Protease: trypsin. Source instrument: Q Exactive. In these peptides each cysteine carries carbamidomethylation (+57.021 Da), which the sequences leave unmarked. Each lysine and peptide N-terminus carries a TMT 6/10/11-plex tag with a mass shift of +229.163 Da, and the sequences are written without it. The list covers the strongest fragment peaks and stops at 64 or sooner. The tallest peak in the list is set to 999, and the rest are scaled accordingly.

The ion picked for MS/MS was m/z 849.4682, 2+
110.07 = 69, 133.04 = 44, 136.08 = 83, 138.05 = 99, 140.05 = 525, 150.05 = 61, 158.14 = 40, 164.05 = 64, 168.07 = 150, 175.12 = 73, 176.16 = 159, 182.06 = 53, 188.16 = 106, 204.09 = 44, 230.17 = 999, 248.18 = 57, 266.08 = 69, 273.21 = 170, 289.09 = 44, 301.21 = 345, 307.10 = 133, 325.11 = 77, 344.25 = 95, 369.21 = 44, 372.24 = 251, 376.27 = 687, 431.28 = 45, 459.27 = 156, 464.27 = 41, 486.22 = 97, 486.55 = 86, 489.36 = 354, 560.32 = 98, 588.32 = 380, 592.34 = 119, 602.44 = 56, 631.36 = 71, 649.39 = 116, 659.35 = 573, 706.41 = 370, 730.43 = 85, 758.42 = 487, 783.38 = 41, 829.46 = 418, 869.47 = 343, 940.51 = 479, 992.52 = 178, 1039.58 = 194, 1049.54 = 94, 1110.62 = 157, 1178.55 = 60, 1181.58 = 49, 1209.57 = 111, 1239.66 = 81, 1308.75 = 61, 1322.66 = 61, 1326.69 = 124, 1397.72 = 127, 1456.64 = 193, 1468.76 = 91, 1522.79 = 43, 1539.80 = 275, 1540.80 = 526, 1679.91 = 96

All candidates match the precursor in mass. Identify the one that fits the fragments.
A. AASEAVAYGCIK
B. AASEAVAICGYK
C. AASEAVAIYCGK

The answer is A. Totals of matched b and y ions: 22 for A, 16 for B and 16 for C.

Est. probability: 99%
Peaks accounted for:
230.17  cleaved tag
376.27  y1
659.35  b5
758.42  b6
940.51  y6
829.46  b7
588.32  b4
706.41  y4
489.36  y2
301.21  b1
869.47  y5
372.24  b2
1039.58  y7
992.52  b8
273.21  a1
1110.62  y8
459.27  b3
1397.72  y11
1326.69  y10
649.39  y3
1209.57  b10
560.32  a4
344.25  a2
1049.54  b9
730.43  a6
136.08  Imm-Y
1239.66  y9
631.36  a5
1322.66  b11
1181.58  a10
431.28  a3
133.04  Imm-C(cam)